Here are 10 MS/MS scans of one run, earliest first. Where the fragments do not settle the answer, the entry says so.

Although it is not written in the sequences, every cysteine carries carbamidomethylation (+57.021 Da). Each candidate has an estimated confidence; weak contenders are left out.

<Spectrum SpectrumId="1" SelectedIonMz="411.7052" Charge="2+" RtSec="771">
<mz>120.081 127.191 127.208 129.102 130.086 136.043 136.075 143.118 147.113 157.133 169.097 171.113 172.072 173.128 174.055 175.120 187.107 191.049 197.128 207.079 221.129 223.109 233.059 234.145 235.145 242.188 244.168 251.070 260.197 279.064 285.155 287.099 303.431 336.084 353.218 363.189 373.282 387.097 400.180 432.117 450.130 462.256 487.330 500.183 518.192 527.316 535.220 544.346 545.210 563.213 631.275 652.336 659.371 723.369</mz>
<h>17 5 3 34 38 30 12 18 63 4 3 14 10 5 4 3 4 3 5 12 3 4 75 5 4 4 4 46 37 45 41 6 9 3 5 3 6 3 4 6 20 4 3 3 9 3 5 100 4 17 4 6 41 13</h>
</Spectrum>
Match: M(diox)DGNLLK 0.90
Chemical formula: C33H59N9O13S
Bonds covered: 6 of 6
Order not fixed by the main ion series: none
Fragment ions: 129.102 y1-H2O, 130.086 y1-NH3, 136.043 a1, 147.113 y1, 172.072 int. GN, 242.188 y2-H2O, 244.168 y4(2+), 251.070 a2, 260.197 y2, 279.064 b2, 285.155 int. GNL, 287.099 int. DGN, 336.084 b3, 373.282 y3, 400.180 int. DGNL, 432.117 b4-H2O, 450.130 b4, 527.316 y5-NH3, 535.220 a5, 544.346 y5, 563.213 b5, 659.371 y6

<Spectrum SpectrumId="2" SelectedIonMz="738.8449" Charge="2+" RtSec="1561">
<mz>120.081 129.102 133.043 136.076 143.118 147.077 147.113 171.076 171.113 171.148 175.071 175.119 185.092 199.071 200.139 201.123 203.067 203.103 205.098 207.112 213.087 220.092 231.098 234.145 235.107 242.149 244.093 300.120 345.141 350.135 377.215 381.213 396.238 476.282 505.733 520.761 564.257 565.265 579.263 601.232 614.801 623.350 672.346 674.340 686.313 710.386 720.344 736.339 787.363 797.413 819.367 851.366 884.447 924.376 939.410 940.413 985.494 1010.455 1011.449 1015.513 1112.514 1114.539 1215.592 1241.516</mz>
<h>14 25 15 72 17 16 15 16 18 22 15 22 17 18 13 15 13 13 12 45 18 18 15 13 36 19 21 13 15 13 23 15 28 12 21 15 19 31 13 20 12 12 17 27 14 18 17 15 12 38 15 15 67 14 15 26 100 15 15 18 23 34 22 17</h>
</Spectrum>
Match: SSTETSSSSFVTTR 0.90; else SSTESTSSSFVTTR 0.05
These differ by one swap of neighbours.
Chemical formula: C59H97N17O27
Bonds covered: 8 of 13
Source protein: Lethal(2) giant larvae protein-like 1 (Llgl1, A0A2B4RN89)
Order not fixed by the main ion series: T3-S6
Fragment ions under the best match: 120.081 imm. F, 147.077 a2, 175.071 b2, 175.119 y1, 377.215 y3, 476.282 y4, 623.350 y5, 710.386 y6, 797.413 y7, 884.447 y8

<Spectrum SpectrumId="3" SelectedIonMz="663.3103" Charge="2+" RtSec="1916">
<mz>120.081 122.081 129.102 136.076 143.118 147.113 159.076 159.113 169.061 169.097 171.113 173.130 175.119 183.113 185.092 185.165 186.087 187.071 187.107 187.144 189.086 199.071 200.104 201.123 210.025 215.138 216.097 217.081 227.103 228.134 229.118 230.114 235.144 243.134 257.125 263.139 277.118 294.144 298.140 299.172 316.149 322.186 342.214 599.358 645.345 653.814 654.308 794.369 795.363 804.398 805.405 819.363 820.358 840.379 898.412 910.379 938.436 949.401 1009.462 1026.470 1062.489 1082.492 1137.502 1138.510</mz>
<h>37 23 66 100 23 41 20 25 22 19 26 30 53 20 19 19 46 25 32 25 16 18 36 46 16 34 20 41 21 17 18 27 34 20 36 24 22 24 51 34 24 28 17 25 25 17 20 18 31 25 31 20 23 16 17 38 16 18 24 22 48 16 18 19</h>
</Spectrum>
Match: VSEVDTEQDFR with an M+1 precursor 0.99
Chemical formula: C55H85N15O23
Bonds covered: 6 of 10
Order not fixed by the main ion series: V1-S2, T6-D9
Fragment ions: 120.081 imm. F, 159.113 a2, 169.097 b2-H2O, 175.119 y1, 187.107 b2, 298.140 b3-H2O, 316.149 b3, 322.186 y2, 795.363 y6, 910.379 y7, 1009.462 y8, 1138.510 y9

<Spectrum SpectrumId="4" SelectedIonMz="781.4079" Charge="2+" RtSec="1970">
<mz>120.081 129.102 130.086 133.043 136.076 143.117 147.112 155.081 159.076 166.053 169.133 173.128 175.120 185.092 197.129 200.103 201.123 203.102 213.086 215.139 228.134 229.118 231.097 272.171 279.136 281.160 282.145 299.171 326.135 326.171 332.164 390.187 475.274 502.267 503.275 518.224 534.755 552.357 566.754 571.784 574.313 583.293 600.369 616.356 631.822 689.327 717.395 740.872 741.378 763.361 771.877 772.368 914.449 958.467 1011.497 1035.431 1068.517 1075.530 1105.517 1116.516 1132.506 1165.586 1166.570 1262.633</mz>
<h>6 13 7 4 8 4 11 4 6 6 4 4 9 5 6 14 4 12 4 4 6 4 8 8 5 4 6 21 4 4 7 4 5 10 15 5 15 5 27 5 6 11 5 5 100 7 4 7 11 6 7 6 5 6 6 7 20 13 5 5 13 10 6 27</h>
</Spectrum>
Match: QAVPPGPPQDVQAEK with an M+1 precursor 0.99
Chemical formula: C68H109N19O23
Bonds covered: 8 of 14
Order not fixed by the main ion series: Q1-A2, P8-D10, V11-E14
Fragment ions: 129.102 y1-H2O, 130.086 y1-NH3, 147.112 y1, 155.081 int. PG, 169.133 int. VP-CO, 197.129 int. VP, 200.103 b2, 228.134 int. VQ, 281.160 b3-H2O, 282.145 b3-NH3, 299.171 b3, 475.274 b5-H2O, 574.313 y5, 583.293 y11(2+), 631.822 y12(2+), 914.449 y8, 1011.497 y9, 1068.517 y10, 1165.586 y11, 1262.633 y12

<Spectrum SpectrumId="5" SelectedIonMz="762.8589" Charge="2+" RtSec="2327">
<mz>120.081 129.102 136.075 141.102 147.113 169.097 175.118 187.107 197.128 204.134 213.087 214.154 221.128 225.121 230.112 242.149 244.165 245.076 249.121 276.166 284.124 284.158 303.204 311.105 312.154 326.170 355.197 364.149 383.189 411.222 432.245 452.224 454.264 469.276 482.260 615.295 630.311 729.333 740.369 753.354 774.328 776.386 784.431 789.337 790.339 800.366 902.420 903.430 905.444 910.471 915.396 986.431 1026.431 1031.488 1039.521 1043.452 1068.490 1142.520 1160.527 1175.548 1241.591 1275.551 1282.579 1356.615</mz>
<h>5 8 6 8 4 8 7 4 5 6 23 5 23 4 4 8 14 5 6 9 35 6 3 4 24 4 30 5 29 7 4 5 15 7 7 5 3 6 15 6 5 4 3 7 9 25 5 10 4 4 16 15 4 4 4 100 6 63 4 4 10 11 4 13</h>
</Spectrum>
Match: QLENCNYAVEVGK with an M+1 precursor 0.50; else QLEN(deam)CNYAVEVGK 0.05
Deamidation and a 13C precursor both add about 1 Da.
Fragment ions under the best match: 129.102 y1-H2O, 136.075 imm. Y, 147.113 y1, 187.107 y2-NH3, 204.134 y2, 214.154 a2, 225.121 b2-NH3, 242.149 b2, 303.204 y3, 432.245 y4, 753.354 p-H2O(2+), 1282.579 y11

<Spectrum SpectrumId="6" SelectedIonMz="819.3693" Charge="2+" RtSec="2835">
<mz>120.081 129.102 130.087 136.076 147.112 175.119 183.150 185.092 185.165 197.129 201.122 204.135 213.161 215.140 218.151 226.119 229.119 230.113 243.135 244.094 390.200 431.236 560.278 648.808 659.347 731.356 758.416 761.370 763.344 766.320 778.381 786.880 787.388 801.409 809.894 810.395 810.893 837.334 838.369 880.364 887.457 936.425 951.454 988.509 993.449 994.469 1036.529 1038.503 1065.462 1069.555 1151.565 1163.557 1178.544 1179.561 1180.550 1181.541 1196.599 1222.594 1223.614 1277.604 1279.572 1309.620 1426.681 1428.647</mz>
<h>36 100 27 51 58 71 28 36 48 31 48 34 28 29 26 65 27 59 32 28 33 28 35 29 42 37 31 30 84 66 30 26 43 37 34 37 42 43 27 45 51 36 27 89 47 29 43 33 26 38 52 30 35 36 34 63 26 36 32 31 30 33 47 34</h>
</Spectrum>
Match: DPM(ox)NGLLNPDDYEK with an M+1 precursor 0.85
Chemical formula: C69H105N17O27S
Bonds covered: 6 of 13
Order not fixed by the main ion series: D1-M3, G5-L6, P9-E13
Fragment ions: 129.102 y1-H2O, 130.087 y1-NH3, 136.076 imm. Y, 147.112 y1, 185.092 a2, 766.320 y6, 880.364 y7, 993.449 y8, 1065.462 b10-H2O, 1163.557 y10, 1277.604 y11

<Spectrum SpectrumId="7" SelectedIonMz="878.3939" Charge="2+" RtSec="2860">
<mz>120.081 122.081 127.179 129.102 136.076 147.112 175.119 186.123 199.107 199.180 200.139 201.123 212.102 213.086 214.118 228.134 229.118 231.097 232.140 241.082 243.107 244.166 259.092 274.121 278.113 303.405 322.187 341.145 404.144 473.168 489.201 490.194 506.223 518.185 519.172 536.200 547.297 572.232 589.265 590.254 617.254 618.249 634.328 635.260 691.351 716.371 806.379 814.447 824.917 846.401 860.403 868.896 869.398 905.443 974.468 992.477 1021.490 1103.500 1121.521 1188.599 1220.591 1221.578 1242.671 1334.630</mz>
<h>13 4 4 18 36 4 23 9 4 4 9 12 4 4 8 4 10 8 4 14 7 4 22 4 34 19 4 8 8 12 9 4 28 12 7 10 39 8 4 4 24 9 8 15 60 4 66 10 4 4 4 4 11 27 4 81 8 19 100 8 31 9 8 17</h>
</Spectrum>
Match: EEYNVESVDGSPGAFR 0.99
Chemical formula: C75H110N20O29
Bonds covered: 12 of 15
Source protein: Large ribosomal subunit protein uL18 (RPL5, A0A2B4RYR5)
Order not fixed by the main ion series: P12-A14
Fragment ions: 120.081 imm. F, 136.076 imm. Y, 175.119 y1, 186.123 int. NV-CO, 201.123 int. VE-CO, 214.118 int. NV, 229.118 int. VE, 231.097 a2, 241.082 b2-H2O, 259.092 b2, 278.113 int. YN, 322.187 y2, 404.144 b3-H2O, 506.223 int. EYNV, 518.185 b4-H2O, 519.172 b4-NH3, 536.200 b4, 547.297 y5, 617.254 b5-H2O, 634.328 y6, 635.260 b5, 691.351 y7, 806.379 y8, 905.443 y9, 974.468 y10-H2O, 992.477 y10, 1103.500 y11-H2O, 1121.521 y11, 1220.591 y12, 1334.630 y13

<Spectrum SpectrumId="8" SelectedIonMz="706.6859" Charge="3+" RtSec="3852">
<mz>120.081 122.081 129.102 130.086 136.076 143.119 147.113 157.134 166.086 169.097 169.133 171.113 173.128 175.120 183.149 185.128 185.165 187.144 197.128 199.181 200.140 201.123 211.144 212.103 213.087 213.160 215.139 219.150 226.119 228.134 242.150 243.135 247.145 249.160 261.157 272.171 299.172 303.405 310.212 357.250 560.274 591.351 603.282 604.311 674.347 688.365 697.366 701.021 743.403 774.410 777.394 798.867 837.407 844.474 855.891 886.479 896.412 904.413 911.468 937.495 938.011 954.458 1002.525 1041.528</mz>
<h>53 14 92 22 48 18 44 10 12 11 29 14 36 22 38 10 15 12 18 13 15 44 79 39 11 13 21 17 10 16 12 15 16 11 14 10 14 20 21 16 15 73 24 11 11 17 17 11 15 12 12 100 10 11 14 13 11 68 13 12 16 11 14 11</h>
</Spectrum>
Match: LPVPNPNACQDHGLSCPLK with an M+1 precursor 0.99
Chemical formula: C90H145N27O28S2
Bonds covered: 9 of 18
Order not fixed by the main ion series: L1-P2, P6-D11, G13-L14, S15-C16, P17-L18
Fragment ions: 129.102 y1-H2O, 130.086 y1-NH3, 147.113 y1, 183.149 a2, 211.144 b2, 310.212 b3, 357.250 y3, 603.282 y16(3+), 604.311 y5, 774.410 y7, 798.867 y14(2+), 855.891 y15(2+), 904.413 y16(2+), 911.468 y8

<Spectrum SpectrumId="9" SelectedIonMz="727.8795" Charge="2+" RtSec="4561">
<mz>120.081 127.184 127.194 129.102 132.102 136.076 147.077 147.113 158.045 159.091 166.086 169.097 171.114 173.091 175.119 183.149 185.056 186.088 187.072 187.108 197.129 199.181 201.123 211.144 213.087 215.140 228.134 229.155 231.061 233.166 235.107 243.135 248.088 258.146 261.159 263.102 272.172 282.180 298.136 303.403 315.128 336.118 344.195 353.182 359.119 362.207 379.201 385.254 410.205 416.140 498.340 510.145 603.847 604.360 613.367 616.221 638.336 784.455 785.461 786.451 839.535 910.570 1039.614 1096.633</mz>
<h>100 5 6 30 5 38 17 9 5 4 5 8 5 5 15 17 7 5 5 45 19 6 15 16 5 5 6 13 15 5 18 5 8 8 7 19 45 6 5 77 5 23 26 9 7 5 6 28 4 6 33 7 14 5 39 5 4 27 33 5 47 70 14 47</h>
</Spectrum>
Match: N(deam)DQGEALLDILPR 0.98
Chemical formula: C62H103N17O23
Bonds covered: 10 of 12
Order not fixed by the main ion series: N1-D2
Fragment ions: 175.119 y1, 231.061 b2, 272.172 y2, 315.128 int. QGE, 359.119 b3, 385.254 y3, 416.140 b4, 498.340 y4, 603.847 y11-H2O(2+), 613.367 y5, 616.221 b6, 839.535 y7, 910.570 y8, 1039.614 y9, 1096.633 y10

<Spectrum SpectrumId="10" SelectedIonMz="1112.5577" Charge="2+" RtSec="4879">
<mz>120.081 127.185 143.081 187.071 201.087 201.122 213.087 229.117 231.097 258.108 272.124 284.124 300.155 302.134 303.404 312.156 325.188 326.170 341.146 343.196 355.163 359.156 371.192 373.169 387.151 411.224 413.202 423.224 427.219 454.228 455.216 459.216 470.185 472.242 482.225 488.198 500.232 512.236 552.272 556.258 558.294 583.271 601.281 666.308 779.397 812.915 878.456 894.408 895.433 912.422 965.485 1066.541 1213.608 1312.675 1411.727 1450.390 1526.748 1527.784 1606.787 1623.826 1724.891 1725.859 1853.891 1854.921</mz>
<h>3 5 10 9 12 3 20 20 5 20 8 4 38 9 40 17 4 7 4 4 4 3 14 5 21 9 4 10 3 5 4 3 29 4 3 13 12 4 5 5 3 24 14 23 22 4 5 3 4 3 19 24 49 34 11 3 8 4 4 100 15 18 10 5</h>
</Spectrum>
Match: IDAAETPDVVFTSVLNEFEK 0.75
Fragment ions: 120.081 imm. F, 143.081 int. AA, 187.071 int. DA, 201.087 int. AE, 201.122 a2, 213.087 int. PD, 229.117 b2, 231.097 int. ET, 258.108 int. DAA, 272.124 int. AAE, 284.124 int. AET-H2O, 300.155 b3, 302.134 int. AET, 312.156 int. PDV, 343.196 a4, 371.192 b4, 373.169 int. AAET, 387.151 int. DAAE, 411.224 int. PDVV, 413.202 int. TPDV, 423.224 y3, 472.242 a5, 482.225 b5-H2O, 500.232 b5, 552.272 y4, 558.294 int. PDVVF, 583.271 b6-H2O, 601.281 b6, 666.308 y5, 779.397 y6, 878.456 y7, 894.408 b9-H2O, 912.422 b9, 965.485 y8, 1066.541 y9, 1213.608 y10, 1312.675 y11, 1411.727 y12, 1526.748 y13, 1606.787 y14-NH3, 1623.826 y14, 1724.891 y15, 1853.891 y16

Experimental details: The protein sample was treated with trypsin for digestion. Fragment ions were generated by HCD.